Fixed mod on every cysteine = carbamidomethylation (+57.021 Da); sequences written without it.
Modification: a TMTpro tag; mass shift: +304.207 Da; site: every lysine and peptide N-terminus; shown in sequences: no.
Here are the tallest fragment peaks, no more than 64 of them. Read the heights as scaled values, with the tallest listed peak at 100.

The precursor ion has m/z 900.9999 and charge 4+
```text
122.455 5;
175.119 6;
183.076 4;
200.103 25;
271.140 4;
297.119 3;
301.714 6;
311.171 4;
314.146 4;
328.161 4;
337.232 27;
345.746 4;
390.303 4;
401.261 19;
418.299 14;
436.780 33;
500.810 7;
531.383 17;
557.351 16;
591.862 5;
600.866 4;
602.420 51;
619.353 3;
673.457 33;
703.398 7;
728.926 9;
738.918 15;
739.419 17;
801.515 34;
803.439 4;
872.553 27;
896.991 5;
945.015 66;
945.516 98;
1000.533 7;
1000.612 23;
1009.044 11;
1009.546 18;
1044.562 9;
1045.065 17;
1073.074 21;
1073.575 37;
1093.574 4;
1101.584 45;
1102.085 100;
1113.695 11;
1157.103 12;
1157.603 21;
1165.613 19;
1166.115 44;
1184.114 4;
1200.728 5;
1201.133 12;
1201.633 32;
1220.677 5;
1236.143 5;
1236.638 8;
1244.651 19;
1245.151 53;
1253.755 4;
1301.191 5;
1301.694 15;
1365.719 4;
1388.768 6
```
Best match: ILAAQAQLSAQGGAQPSVEAPAPPRPTATQLTR
Confidence in the match: near certain, 99%
Molecular formula: C150[13C]7H263N45[15N]2O49
Monoisotopic mass: 3599.9708 Da
Precursor error: -0.1 ppm
Bonds covered: 20 of 32
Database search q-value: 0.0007
From protein: Mitochondrial glutamate carrier 1 (Slc25a22, Q9D6M3)
Position in protein: 143-175
Species: Mus musculus
Observed mass: 3599.970 Da
Stretches of unproven order: P16-V18, P21-A22, P23-T32
Peaks accounted for:
| m/z | ion |
|---|---|
| 175.12 | y1 |
| 619.35 | y11²⁺ |
| 703.40 | y13²⁺ |
| 738.92 | y14²⁺ |
| 803.44 | y15²⁺ |
| 945.02 | y18²⁺ |
| 1009.04 | y19²⁺ |
| 1044.56 | y20²⁺ |
| 1073.07 | y21²⁺ |
| 1101.58 | y22²⁺ |
| 1165.61 | y23²⁺ |
| 1201.13 | y24²⁺ |
| 1244.65 | y25²⁺ |
| 1301.19 | y26²⁺ |
| 1000.53 | y30³⁺ |
| 418.30 | b1 |
| 531.38 | b2 |
| 602.42 | b3 |
| 673.46 | b4 |
| 801.52 | b5 |
| 872.55 | b6 |
| 1000.61 | b7 |
| 1113.70 | b8 |
| 1200.73 | b9 |
| 1220.68 | y11-NH3 |
| 1388.77 | y13-NH3 |
| 1157.10 | y23-NH3²⁺ |
| 1236.14 | y25-NH3²⁺ |
| 1253.76 | b10-H2O |
| 390.30 | a1 |
| 200.10 | int AQ |
| 271.14 | int AAQ |
| 314.15 | int AQGG |
| 328.16 | int QAQ |
| 739.42 | y14²⁺ isotope |
| 945.52 | y18²⁺ isotope |
| 1009.55 | y19²⁺ isotope |
| 1045.07 | y20²⁺ isotope |
| 1073.58 | y21²⁺ isotope |
| 1102.09 | y22²⁺ isotope |
| 1157.60 | y23-NH3²⁺ isotope |
| 1166.12 | y23²⁺ isotope |
| 1201.63 | y24²⁺ isotope |
| 1236.64 | y25-NH3²⁺ isotope |
| 1245.15 | y25²⁺ isotope |

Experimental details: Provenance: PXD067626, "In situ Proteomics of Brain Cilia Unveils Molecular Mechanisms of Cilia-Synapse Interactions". Organism: Mus musculus. Proteins were subjected to digestion with trypsin. Ions fragmented via HCD.